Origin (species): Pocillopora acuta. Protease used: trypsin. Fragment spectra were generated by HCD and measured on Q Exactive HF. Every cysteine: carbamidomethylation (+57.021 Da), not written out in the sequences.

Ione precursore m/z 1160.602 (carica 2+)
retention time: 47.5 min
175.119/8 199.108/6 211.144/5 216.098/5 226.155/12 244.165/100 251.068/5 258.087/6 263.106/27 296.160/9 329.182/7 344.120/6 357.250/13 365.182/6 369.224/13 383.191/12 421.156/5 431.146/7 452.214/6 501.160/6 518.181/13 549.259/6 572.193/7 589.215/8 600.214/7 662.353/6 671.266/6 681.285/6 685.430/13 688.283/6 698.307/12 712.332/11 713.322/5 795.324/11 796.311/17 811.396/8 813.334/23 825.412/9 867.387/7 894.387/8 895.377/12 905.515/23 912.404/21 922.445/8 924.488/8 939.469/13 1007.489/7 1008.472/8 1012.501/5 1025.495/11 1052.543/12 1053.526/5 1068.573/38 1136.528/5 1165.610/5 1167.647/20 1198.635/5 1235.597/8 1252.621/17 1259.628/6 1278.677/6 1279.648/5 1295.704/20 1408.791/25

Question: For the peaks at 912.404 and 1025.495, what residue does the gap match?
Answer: The observed gap, 113.091, agrees with the residue mass of leucine or isoleucine (L/I), 113.084.

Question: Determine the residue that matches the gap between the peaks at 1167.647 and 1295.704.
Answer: A gap of 128.057 fits glutamine (Q), residue mass 128.059.

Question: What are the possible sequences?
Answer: (pyro)-QIASSNNDVLQVYGYSQLIPK
Match confidence: probable, 90%

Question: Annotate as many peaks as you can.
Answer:
244.165: y2
357.250: y3
685.430: y6
905.515: y8
1068.573: y9
1167.647: y10
1295.704: y11
1408.791: y12
296.160: b3
383.191: b4
698.307: b7
813.334: b8
912.404: b9
1025.495: b10
1252.621: b12
226.155: y2-H2O
1278.677: y11-NH3
365.182: b4-H2O
452.214: b5-H2O
681.285: b7-NH3
795.324: b8-H2O
796.311: b8-NH3
894.387: b9-H2O
895.377: b9-NH3
1007.489: b10-H2O
1008.472: b10-NH3
1136.528: b11-NH3
1235.597: b12-NH3
211.144: int. IP
216.098: int. SQ
329.182: int. SQL
344.120: int. NND

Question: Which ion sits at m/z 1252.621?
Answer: m/z 1252.621 represents b12, namely the first 12 residues (QIASSNNDVLQV), charge 1+.

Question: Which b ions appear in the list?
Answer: b3, b4, b7, b8, b9, b10 and b12.

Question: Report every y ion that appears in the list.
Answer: y2, y3, y6, y8, y9, y10, y11 and y12.